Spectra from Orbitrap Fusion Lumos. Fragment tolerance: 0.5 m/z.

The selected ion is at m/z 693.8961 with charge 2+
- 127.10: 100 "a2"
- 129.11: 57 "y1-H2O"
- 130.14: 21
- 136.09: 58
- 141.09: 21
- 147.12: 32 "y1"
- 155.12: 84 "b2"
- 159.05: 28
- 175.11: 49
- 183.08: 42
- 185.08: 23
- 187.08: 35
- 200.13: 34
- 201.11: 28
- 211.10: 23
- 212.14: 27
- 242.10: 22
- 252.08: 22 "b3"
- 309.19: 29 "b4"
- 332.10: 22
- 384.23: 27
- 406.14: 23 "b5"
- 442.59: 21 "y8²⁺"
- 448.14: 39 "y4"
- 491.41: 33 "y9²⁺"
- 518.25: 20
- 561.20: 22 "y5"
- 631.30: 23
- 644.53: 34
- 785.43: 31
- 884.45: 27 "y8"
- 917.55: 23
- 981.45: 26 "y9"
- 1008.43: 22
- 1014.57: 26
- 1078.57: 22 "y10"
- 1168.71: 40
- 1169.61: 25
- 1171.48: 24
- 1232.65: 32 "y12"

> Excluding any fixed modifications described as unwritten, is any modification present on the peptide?
Yes (oxidation on M13).

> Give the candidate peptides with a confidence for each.
1. GPPGPPPLILPGM(ox)K | 99%

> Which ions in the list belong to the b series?
b2, b3, b4 and b5.

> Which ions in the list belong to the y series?
y1, y4, y5, y8, y9, y10 and y12.

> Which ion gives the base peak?
For m/z 127.10, the assignment is a2: the first 2 residues (GP), charge 1+, minus CO.